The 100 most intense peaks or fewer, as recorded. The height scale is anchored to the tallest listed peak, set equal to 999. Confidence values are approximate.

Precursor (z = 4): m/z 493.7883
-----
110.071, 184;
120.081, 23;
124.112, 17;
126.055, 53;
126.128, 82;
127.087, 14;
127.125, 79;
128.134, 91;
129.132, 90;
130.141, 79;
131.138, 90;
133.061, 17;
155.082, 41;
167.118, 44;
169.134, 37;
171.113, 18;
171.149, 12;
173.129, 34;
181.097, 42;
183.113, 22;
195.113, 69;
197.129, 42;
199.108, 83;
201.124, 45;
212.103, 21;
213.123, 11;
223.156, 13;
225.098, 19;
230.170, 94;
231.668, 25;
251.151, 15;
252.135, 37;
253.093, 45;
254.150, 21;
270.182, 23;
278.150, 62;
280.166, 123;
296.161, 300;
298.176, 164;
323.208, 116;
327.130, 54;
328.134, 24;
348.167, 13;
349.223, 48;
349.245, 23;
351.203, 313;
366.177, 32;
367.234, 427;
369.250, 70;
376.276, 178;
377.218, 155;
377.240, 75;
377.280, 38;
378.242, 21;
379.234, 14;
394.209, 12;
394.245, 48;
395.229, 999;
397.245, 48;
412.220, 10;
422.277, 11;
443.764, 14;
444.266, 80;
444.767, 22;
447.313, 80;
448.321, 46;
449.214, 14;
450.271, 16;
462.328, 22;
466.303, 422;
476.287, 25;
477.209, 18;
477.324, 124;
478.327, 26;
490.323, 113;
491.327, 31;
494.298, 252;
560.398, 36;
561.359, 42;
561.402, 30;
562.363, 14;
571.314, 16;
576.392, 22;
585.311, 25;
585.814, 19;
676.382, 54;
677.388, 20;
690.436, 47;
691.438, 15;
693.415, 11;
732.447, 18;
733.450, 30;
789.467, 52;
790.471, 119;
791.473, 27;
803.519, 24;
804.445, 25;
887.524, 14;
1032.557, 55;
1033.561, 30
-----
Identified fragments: 110.071 [Imm-H]; 120.081 [Imm-F]; 126.128 [reporter]; 127.125 [reporter]; 128.134 [reporter]; 129.132 [reporter]; 130.141 [reporter]; 131.138 [reporter]; 230.170 [tag ion]; 349.245 [a1]; 376.276 [y1]; 377.240 [b1]; 377.280 [y1 isotope]; 378.242 [b1 isotope]; 462.328 [a2]; 477.324 [y2]; 478.327 [y2 isotope]; 490.323 [b2]; 491.327 [b2 isotope]; 561.359 [b3]; 562.363 [b3 isotope]; 576.392 [y3]; 585.311 [b8^2]; 585.814 [b8^2 isotope]; 676.382 [b4]; 677.388 [b4 isotope]; 690.436 [y4]; 691.438 [y4 isotope]; 803.519 [y5]; 804.445 [b5]; 1032.557 [b7]; 1033.561 [b7 isotope]
Match: (tmt)-FIADQLDHLNVTK(tmt) (0.99)
Modified residues: a TMT 6/10/11-plex tag on the N-terminus and a TMT 6/10/11-plex tag on K13
Molecular formula: C84[13C]8H148N20[15N]2O25
Theoretical neutral mass: 1971.1195 Da
Error: +2.3 ppm
Bond coverage: 11 of 12
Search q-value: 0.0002
Protein match: Large ribosomal subunit protein mL63 (MRPL57, Q9BQC6)
Taxon: Homo sapiens
Neutral mass: 1971.124 Da

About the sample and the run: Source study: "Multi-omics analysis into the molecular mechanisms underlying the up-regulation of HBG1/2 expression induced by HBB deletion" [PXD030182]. Origin (species): Homo sapiens. Conditions of this sample: strain: HUDEP2; material: cells; mixed conditions: wild type and HBB knockout. Digest: trypsin. The mass spectrometer used was LTQ Orbitrap, with HCD as the fragmentation method.